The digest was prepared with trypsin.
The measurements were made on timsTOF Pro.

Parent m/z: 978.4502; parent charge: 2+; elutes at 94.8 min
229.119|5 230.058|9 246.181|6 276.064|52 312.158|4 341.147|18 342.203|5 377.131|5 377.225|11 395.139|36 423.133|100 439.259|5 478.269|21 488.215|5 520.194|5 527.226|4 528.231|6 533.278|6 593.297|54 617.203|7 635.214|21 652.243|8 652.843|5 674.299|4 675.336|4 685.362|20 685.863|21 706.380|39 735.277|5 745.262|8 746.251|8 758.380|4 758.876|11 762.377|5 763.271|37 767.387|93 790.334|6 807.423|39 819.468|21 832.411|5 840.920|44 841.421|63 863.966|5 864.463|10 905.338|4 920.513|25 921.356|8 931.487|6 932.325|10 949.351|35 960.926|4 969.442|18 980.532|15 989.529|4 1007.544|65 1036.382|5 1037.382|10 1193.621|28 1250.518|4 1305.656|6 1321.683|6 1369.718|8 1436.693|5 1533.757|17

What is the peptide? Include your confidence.
C(cam)DFPDQWSTLLDTMVK
Estimated confidence: almost certain

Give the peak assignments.
423.13,b3+
767.39,y13++
1007.54,y9+
841.42,y14++ isotope
593.30,y5+
276.06,b2+
840.92,y14++
706.38,y6+
763.27,b6+
395.14,a3+
949.35,b7+
1193.62,y10+
920.51,y8+
635.21,b5+
819.47,y7+
478.27,y4+
341.15,int PDQ
969.44,precursor-H2O++
1533.76,y13+
758.88,y13-NH3++
377.23,y3+
932.33,b7-NH3+
921.36,a7+
745.26,b6-H2O+
746.25,b6-NH3+
617.20,b5-H2O+
246.18,y2+
1321.68,y11+
229.12,int LD
735.28,a6+
1036.38,b8+
342.20,int LLD
488.22,int FPDQ
832.41,y14-NH3++
758.38,y13-H2O++
1250.52,b10+
989.53,y9-H2O+
527.23,int PDQW

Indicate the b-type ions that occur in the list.
b2, b3, b5, b6, b7, b8 and b10.

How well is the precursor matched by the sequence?
By calculation the m/z is 978.4475, which means an error of +2.7 ppm.

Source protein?
Exportin-2 (BJG266_LOCUS11718, A0A814B4V5, Adineta steineri), residues 198 to 213; it is shared, with other genes numbering 7.